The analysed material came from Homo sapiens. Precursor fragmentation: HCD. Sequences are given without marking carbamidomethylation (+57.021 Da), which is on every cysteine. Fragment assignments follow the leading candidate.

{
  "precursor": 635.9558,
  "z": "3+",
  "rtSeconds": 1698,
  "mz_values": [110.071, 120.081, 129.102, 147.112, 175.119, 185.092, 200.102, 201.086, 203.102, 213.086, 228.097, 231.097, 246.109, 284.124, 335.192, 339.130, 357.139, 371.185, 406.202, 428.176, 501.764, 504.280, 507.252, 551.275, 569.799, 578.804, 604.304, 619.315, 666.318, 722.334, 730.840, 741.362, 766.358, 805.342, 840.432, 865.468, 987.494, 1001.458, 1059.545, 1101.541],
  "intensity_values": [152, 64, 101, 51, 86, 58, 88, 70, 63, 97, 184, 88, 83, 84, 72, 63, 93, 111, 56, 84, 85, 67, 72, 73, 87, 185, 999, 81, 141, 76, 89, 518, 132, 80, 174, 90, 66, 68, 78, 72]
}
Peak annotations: 175.119 (y_1 +R), 406.202 (y_4 +GSS), 507.252 (y_5 +T), 604.304 (y_6 +P), 741.362 (y_7 +H), 371.185 (y_7^2), 840.432 (y_8 +V), 987.494 (y_9 +F), 1101.541 (y_10 +N), 551.275 (y_10^2), 666.318 (y_12^2 +TE), 730.840 (y_13^2 +E), 766.358 (y_14^2 +A), 246.109 (b_3 +SGT), 722.334 (y_13-NH3^2), 228.097 (b_3-H2O), 357.139 (b_4-H2O), 428.176 (b_5-H2O), 201.086 (EA internal), 203.102 (TE-CO internal), 213.086 (TE-H2O internal), 231.097 (TE internal), 110.071 (H immonium), 120.081 (F immonium)
Peptide matches:
* SGTEAETENFVHPTGSSR | almost certain, 99%
Modifications: none; Formula: C78H120N24O32; Calculated monoisotopic mass: 1904.8500 Da; Error: -2.3 ppm; Explained intensity: 73%; From protein: Muscarinic acetylcholine receptor M3 (CHRM3, P20309); Protein positions: 271-288; Order not shown by the fragments: S1-T3, T7-E8, G15-S17